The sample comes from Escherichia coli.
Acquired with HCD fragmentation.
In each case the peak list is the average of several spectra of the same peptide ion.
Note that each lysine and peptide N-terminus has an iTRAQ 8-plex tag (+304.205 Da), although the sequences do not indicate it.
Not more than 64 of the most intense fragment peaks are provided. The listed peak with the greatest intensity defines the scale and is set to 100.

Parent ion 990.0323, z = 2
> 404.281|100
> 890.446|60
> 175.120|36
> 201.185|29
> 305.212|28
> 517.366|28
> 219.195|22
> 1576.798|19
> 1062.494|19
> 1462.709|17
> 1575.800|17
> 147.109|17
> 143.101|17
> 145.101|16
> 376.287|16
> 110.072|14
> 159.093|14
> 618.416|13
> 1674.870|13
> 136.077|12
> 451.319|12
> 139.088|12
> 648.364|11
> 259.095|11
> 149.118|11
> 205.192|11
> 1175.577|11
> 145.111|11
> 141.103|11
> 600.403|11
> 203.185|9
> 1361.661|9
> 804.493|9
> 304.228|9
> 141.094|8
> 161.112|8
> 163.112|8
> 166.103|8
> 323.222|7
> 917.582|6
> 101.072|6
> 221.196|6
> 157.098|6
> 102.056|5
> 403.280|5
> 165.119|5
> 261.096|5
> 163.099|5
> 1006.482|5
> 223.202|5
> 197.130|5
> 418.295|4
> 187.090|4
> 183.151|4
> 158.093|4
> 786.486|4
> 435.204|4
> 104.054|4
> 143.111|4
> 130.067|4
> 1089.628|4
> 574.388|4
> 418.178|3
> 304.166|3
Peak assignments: 175.120 [y1 +R] | 304.166 [y2 +E] | 435.204 [y3 +M] | 890.446 [y8] | 1062.494 [y10 +GN[Deamidated]] | 1175.577 [y11 +I] | 1361.661 [y12 +W] | 1462.709 [y13 +T] | 1575.800 [y14 +I] | 404.281 [b1 +V] | 517.366 [b2 +I] | 618.416 [b3 +T] | 804.493 [b4 +W] | 917.582 [b5 +I] | 1089.628 [b7 +GN[Deamidated]] | 158.093 [y1-NH3] | 418.178 [y3-NH3] | 600.403 [b3-H2O] | 786.486 [b4-H2O] | 376.287 [a1] | 261.096 [internal ME] | 102.056 [imm E] | 104.054 [imm M] | 159.093 [imm W] | 305.212 [intact tag] | 1576.798 [y14 13C]
Proposed peptide: VITWIGN[Deamidated]GADVLMER
Confidence in the match: 99%
PTMs: deamidation on N7
Formula: C81[13C]7H143N22[15N]O26S
Share of listed intensity explained: 56%
Cleavages seen: 9 of 14
Organism: Escherichia coli
Residues the ladder does not order: G6-N7, G8-L12